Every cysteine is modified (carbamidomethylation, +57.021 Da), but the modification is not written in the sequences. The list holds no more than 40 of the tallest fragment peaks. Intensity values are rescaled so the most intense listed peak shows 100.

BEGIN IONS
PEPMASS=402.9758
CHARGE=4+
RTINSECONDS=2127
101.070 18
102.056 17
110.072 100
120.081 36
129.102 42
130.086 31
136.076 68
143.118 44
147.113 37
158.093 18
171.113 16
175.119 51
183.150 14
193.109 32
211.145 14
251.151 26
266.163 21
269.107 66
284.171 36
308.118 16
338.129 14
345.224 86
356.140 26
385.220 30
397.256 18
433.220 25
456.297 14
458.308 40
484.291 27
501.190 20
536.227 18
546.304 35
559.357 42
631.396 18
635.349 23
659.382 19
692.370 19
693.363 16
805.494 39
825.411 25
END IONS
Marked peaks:
- 147.113: y1
- 284.171: y2
- 397.256: y3
- 385.220: b3
- 484.291: b4
- 129.102: y1-H2O
- 130.086: y1-NH3
- 266.163: y2-H2O
- 825.411: b7-CH4SO
- 456.297: a4
- 102.056: immonium E
- 110.072: immonium H
Ranking:
- IRDVM[Oxidation]EEPLIIHK, highly likely
Mods: oxidation on M5
Calculated monoisotopic mass: 1607.8705 Da
Precursor error: +2.2 ppm
Matched intensity: 32%
Cleavages seen: 5 of 12
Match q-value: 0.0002
From protein: Oligopeptide/dipeptide ABC transporter ATP-binding protein (TPE_2510, S5ZQP8)
Protein positions: 125-137
Neutral mass: 1607.874 Da
Probable second peptide in the scan: HMSYQTLGLR (3+, m/z 402.54): y1 175.119, b2 269.107, y3 345.224, b3 356.140, y4 458.308, y5 559.357

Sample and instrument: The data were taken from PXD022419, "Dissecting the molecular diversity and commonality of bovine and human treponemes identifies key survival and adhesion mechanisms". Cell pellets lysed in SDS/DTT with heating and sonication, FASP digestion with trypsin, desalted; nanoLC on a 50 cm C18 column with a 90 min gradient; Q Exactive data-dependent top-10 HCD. Sample conditions: organism: Treponema pedis; material: cell pellet. Proteins were subjected to digestion with trypsin. Spectra were acquired on Q Exactive.